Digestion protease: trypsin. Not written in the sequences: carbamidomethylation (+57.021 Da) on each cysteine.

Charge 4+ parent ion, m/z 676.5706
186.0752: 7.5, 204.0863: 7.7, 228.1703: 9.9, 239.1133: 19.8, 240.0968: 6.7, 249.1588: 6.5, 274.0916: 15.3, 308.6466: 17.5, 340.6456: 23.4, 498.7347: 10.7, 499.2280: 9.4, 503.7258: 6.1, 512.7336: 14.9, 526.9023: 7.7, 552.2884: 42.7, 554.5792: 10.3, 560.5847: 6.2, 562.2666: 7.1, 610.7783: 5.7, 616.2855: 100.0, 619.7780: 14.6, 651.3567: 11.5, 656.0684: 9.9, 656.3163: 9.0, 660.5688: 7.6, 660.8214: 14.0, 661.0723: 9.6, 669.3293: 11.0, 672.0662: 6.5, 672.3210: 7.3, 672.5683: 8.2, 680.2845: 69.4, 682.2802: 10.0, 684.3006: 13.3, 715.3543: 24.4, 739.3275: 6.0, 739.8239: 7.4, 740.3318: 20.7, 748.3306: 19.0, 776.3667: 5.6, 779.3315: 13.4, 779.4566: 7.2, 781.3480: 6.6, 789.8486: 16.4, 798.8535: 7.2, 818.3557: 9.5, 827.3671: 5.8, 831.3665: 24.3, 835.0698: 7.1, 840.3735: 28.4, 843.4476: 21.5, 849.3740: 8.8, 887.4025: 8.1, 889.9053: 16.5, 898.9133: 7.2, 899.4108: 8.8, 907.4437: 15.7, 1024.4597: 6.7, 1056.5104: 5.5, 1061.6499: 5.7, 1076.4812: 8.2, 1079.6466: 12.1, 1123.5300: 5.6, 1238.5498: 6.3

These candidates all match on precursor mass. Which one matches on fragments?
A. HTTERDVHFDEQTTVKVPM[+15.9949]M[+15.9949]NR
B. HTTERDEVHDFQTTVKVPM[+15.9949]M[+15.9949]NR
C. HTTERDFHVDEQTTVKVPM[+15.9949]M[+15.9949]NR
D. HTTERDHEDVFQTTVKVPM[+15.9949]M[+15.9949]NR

Which one? C, HTTERDFHVDEQTTVKVPM[+15.9949]M[+15.9949]NR.

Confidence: near certain, 99%
Assignments:
m/z 680.2845: y5
m/z 340.6456: y5²⁺
m/z 907.4437: y7
m/z 239.1133: b2
m/z 740.3318: b6
m/z 887.4025: b7
m/z 1024.4597: b8
m/z 512.7336: b8²⁺
m/z 1123.5300: b9
m/z 562.2666: b9²⁺
m/z 1238.5498: b10
m/z 619.7780: b10²⁺
m/z 684.3006: b11²⁺
m/z 748.3306: b12²⁺
m/z 499.2280: b12³⁺
m/z 798.8535: b13²⁺
m/z 849.3740: b14²⁺
m/z 898.9133: b15²⁺
m/z 616.2855: y5-CH4SO
m/z 308.6466: y5-CH4SO²⁺
m/z 715.3543: y6-CH4SO
m/z 843.4476: y7-CH4SO
m/z 503.7258: b8-H2O²⁺
m/z 610.7783: b10-H2O²⁺
m/z 739.3275: b12-H2O²⁺
m/z 739.8239: b12-NH3²⁺
m/z 789.8486: b13-H2O²⁺
m/z 840.3735: b14-H2O²⁺
m/z 889.9053: b15-H2O²⁺
m/z 660.5688: prec-CH4SO⁴⁺
m/z 672.0662: prec-H2O⁴⁺
m/z 672.3210: prec-NH3⁴⁺
m/z 228.1703: int(VK)
m/z 660.8214: prec-CH4SO⁴⁺ M+1
m/z 661.0723: prec-CH4SO⁴⁺ M+2
m/z 672.5683: prec-NH3⁴⁺ M+1
m/z 899.4108: b15²⁺ M+1